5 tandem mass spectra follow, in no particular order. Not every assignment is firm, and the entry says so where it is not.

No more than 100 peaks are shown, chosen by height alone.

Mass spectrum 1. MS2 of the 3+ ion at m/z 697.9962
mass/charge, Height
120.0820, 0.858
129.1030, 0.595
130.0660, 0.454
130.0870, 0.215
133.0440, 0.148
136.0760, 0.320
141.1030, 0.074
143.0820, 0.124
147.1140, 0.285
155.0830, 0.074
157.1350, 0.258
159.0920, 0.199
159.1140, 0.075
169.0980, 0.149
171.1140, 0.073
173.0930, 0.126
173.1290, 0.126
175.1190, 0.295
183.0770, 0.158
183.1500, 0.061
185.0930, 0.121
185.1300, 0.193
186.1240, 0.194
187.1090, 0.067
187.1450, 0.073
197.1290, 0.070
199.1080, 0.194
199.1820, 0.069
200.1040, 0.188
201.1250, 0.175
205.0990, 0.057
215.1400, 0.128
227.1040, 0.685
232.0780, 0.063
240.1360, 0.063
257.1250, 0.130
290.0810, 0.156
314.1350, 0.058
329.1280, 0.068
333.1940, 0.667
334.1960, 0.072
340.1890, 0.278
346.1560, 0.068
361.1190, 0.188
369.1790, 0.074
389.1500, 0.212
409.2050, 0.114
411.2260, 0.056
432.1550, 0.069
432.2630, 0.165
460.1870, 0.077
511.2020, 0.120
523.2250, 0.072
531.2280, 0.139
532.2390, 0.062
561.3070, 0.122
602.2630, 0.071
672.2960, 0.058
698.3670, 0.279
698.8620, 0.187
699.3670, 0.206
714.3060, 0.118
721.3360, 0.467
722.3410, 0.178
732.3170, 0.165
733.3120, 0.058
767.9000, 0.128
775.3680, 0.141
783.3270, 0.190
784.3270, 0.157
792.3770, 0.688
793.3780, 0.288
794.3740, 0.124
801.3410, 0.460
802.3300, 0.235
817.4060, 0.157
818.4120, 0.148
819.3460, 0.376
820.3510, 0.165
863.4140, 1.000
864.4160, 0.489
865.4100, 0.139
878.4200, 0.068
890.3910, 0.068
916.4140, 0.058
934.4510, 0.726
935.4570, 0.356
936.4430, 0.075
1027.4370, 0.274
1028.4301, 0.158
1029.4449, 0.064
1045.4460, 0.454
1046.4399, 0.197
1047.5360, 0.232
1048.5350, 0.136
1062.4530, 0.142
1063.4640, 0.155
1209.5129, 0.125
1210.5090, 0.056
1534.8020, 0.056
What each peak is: 147.1140 is y1, 333.1940 is y2, 432.2630 is y3, 561.3070 is y4, 721.3360 is y5, 792.3770 is y6, 863.4140 is y7, 934.4510 is y8, 1047.5360 is y9, 361.1190 is b3, 732.3170 is b5, 819.3460 is b6, 1045.4460 is b8, 523.2250 is b8^2, 129.1030 is y1-18, 130.0870 is y1-17, 183.0770 is b2-18, 714.3060 is b5-18, 801.3410 is b6-18, 802.3300 is b6-17, 1027.4370 is b8-18, 173.0930 is a2, 143.0820 is AA internal, 157.1350 is LA-28 internal, 185.0930 is SP internal, 185.1300 is LA internal, 199.1080 is PE-28 internal, 227.1040 is PE internal, 232.0780 is AC(+57.02) internal, 290.0810 is C(+57.02)E internal, 314.1350 is SPE internal, 340.1890 is PEL internal, 346.1560 is C(+57.02)K(+57.02) internal, 389.1500 is C(+57.02)EV internal, 411.2260 is PELA internal, 432.1550 is AAC(+57.02)E internal, 460.1870 is AC(+57.02)EV internal, 532.2390 is C(+57.02)K(+57.02)W internal, 133.0440 is imm C(cam), 159.0920 is imm W, 334.1960 is y2+i, 722.3410 is y5+i, 793.3780 is y6+i, 794.3740 is y6+2i, 820.3510 is b6+i, 864.4160 is y7+i, 935.4570 is y8+i, 1048.5350 is y9+i
Proposed peptide: EAC(+57.02)K(+57.02)WSPELAAAC(+57.02)EVWK
Certainty: favoured
Close rivals: none

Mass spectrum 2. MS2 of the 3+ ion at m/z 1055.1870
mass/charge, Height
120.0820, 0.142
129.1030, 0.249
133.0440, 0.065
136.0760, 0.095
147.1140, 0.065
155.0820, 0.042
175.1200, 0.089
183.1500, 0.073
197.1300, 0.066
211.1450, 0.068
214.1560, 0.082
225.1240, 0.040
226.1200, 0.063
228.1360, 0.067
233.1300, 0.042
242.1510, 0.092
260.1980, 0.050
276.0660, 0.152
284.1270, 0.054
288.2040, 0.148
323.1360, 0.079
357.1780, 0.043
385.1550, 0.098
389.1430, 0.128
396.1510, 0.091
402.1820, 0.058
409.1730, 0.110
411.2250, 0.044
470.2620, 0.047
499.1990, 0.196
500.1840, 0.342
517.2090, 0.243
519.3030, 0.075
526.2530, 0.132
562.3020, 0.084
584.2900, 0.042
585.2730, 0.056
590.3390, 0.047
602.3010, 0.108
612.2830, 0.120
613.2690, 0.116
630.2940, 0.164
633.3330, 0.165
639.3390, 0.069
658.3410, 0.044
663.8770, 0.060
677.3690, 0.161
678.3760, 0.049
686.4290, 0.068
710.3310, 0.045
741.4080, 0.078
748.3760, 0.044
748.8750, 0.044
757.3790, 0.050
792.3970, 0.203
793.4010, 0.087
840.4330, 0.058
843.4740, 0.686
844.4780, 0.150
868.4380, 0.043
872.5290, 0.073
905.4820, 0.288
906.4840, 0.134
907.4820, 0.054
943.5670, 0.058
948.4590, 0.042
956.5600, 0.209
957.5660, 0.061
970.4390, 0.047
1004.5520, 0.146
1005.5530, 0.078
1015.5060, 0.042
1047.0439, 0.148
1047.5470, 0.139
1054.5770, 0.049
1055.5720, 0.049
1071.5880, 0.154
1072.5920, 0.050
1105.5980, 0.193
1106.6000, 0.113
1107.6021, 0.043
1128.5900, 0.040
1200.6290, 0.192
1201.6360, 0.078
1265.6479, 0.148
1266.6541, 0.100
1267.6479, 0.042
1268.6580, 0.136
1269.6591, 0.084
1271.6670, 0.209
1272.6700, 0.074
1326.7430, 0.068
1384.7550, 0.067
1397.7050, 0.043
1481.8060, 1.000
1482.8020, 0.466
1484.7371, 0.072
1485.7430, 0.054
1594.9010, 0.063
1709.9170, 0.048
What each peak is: 147.1140 is y1, 260.1980 is y2, 519.3030 is y4, 590.3390 is y5, 677.3690 is y6, 792.3970 is y7, 905.4820 is y8, 1004.5520 is y9, 1105.5980 is y10, 1268.6580 is y11, 1397.7050 is y12, 1484.7371 is y13, 868.4380 is b7, 1015.5060 is b8, 1128.5900 is b9, 948.4590 is b16^2, 129.1030 is y1-18, 120.0820 is imm F, 133.0440 is imm C(cam), 136.0760 is imm Y, 678.3760 is y6+i, 793.4010 is y7+i, 906.4840 is y8+i, 907.4820 is y8+2i, 1005.5530 is y9+i, 1106.6000 is y10+i, 1107.6021 is y10+2i, 1269.6591 is y11+i, 1485.7430 is y13+i
Proposed peptide: DNKPIYHFLN(+0.98)TSTFSEYTVIDSAC(+57.02)VLK
Certainty: probable
Close rivals: none
Order not shown by the fragments: D1-H7, N10-F14, C24-V25

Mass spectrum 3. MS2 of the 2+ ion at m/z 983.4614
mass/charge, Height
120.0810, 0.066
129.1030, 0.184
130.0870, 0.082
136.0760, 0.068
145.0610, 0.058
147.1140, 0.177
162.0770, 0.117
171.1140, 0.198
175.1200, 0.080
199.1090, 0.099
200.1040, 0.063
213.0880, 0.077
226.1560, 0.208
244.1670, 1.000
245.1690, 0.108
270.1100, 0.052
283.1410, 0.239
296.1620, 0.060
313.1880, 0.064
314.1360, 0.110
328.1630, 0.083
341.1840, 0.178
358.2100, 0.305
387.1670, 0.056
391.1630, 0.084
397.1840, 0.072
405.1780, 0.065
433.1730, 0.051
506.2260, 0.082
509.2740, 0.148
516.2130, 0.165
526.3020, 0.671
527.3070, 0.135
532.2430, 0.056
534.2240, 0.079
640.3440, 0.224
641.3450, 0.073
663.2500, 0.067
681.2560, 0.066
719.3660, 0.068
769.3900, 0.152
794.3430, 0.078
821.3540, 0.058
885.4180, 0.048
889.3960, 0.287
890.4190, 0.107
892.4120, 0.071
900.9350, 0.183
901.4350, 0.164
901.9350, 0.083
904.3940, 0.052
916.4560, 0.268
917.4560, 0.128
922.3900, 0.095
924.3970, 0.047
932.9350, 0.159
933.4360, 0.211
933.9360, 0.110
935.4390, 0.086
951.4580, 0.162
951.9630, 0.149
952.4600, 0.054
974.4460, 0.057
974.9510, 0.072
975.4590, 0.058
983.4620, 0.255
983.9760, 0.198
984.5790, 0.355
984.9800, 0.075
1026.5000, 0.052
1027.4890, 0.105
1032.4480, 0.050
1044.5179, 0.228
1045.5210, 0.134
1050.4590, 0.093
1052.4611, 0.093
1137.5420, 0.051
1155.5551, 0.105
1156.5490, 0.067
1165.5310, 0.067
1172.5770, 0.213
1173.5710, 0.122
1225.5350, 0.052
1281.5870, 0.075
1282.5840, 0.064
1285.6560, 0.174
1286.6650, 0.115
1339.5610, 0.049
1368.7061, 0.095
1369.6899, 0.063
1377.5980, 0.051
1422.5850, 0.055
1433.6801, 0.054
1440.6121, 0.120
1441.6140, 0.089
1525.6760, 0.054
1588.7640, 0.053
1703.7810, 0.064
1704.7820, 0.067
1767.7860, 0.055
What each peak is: 147.1140 is y1, 244.1670 is y2, 358.2100 is y3, 526.3020 is y5, 640.3440 is y6, 769.3900 is y7, 916.4560 is y8, 1044.5179 is y9, 1172.5770 is y10, 1285.6560 is y11, 1767.7860 is y15, 932.9350 is y16^2, 199.1090 is b2, 314.1360 is b3, 534.2240 is b5, 681.2560 is b6, 794.3430 is b7, 922.3900 is b8, 1050.4590 is b9, 1440.6121 is b12, 129.1030 is y1-18, 130.0870 is y1-17, 226.1560 is y2-18, 341.1840 is y3-17, 509.2740 is y5-17, 1026.5000 is y9-18, 1027.4890 is y9-17, 1155.5551 is y10-17, 900.9350 is y16-64^2, 516.2130 is b5-18, 663.2500 is b6-18, 904.3940 is b8-18, 1032.4480 is b9-18, 1422.5850 is b12-18, 171.1140 is a2, 506.2260 is a5, 951.4580 is precursor-64^2, 974.4460 is precursor-18^2, 983.4620 is precursor^2, 213.0880 is PN(+0.98) internal, 270.1100 is PN(+0.98)G internal, 283.1410 is NPA internal, 387.1670 is QFE-18 internal, 391.1630 is FEN internal, 397.1840 is NPAN internal, 405.1780 is QFE internal, 433.1730 is PN(+0.98)GY internal, 120.0810 is imm F, 136.0760 is imm Y, 245.1690 is y2+i, 527.3070 is y5+i, 641.3450 is y6+i, 901.4350 is y16-64^2+i, 901.9350 is y16-64^2+2i, 917.4560 is y8+i, 933.4360 is y16^2+i, 933.9360 is y16^2+2i, 951.9630 is precursor-64^2+i, 952.4600 is precursor-64^2+2i, 974.9510 is precursor-18^2+i, 975.4590 is precursor-18^2+2i, 1045.5210 is y9+i, 1156.5490 is y10-17+i, 1173.5710 is y10+i, 1286.6650 is y11+i, 1441.6140 is b12+i
Proposed peptide: TPN(+0.98)GYM(+15.99)LQQFENPANPK
Certainty: secure
Close rivals: none
Order not shown by the fragments: G4-Y5, P13-A14

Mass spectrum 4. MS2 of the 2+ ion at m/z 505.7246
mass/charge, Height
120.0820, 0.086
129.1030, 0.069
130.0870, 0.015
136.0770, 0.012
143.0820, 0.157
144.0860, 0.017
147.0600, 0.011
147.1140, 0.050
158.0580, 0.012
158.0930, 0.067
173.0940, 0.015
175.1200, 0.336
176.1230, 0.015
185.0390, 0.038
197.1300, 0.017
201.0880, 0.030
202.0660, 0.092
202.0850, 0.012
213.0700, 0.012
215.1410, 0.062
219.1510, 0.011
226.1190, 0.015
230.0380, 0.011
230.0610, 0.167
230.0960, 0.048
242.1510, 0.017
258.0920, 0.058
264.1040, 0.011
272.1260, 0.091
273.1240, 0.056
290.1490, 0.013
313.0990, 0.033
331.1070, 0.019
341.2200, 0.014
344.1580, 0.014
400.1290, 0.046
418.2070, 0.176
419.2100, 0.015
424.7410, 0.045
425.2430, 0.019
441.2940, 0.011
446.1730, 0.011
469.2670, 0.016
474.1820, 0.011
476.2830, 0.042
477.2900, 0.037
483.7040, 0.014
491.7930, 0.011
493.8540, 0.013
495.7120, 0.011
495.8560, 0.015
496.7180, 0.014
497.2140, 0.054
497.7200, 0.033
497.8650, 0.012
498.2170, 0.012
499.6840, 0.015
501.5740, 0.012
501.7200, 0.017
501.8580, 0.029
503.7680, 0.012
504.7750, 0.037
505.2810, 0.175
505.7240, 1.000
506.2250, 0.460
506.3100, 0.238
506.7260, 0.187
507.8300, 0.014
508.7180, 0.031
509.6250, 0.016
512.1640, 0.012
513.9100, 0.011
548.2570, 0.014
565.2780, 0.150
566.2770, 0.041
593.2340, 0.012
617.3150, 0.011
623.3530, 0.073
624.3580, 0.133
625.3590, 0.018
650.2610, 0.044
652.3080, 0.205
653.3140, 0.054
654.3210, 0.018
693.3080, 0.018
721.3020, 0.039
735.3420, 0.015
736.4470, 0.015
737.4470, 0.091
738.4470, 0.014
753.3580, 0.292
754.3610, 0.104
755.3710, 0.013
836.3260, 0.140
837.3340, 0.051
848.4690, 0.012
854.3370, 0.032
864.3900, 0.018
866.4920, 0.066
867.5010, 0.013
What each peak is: no ion series assigned
Proposed peptide: no peptide assigned

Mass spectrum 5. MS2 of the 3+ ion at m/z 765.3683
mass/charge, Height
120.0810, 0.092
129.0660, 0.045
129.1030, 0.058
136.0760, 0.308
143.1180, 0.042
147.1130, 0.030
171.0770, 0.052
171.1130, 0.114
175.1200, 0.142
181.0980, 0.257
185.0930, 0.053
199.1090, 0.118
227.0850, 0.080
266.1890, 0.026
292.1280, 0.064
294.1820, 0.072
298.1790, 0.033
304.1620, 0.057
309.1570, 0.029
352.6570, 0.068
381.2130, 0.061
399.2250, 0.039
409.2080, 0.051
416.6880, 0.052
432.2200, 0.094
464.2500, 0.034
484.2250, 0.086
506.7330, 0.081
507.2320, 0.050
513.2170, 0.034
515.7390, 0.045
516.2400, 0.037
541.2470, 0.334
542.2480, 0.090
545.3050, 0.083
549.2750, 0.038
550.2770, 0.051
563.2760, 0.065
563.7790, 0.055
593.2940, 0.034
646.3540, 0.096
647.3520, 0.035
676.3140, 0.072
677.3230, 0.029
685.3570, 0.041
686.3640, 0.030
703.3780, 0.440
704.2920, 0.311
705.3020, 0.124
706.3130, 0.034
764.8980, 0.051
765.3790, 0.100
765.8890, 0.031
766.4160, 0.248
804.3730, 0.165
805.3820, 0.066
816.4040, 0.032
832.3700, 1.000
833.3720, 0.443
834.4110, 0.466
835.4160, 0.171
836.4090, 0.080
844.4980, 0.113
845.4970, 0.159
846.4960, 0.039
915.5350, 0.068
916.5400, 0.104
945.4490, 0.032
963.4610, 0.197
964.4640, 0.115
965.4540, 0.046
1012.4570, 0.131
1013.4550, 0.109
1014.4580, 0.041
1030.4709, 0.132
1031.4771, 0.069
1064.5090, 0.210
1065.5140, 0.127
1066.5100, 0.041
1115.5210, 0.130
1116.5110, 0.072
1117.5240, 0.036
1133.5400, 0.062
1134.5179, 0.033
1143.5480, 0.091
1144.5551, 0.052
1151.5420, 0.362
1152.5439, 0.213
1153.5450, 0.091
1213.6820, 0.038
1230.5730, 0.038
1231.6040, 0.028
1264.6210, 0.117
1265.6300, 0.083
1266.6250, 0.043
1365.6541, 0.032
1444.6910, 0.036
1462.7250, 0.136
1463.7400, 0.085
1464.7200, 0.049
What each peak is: 175.1200 is y1, 304.1620 is y2, 432.2200 is y3, 545.3050 is y4, 646.3540 is y5, 703.3780 is y6, 834.4110 is y7, 963.4610 is y8, 1064.5090 is y9, 1151.5420 is y10, 1264.6210 is y11, 1365.6541 is y12, 1462.7250 is y13, 484.2250 is b5, 541.2470 is b6, 832.3700 is b8, 1030.4709 is b10, 1143.5480 is b11, 1230.5730 is b12, 685.3570 is y6-18, 816.4040 is y7-18, 945.4490 is y8-18, 1133.5400 is y10-18, 1134.5179 is y10-17, 181.0980 is b2-64, 227.0850 is b2-18, 1012.4570 is b10-18, 804.3730 is a8, 143.1180 is AV-28 internal, 171.1130 is AV internal, 199.1090 is PT internal, 292.1280 is YQ internal, 399.2250 is PTLS internal, 136.0760 is imm Y, 542.2480 is b6+i, 647.3520 is y5+i, 686.3640 is y6-18+i, 805.3820 is a8+i, 833.3720 is b8+i, 835.4160 is y7+i, 964.4640 is y8+i, 1013.4550 is b10-18+i, 1014.4580 is b10-18+2i, 1031.4771 is b10+i, 1065.5140 is y9+i, 1066.5100 is y9+2i, 1144.5551 is b11+i, 1152.5439 is y10+i, 1153.5450 is y10+2i, 1265.6300 is y11+i, 1266.6250 is y11+2i, 1463.7400 is y13+i
Proposed peptide: M(+15.99)PS(-18.01)AVGYQPTLSTEMGTLQER
Certainty: favoured
Close rivals: none

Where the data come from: The specimen is from Arabidopsis thaliana. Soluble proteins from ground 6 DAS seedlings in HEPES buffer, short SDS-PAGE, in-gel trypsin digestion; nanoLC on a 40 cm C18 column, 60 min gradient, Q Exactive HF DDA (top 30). Proteolytic enzyme: trypsin.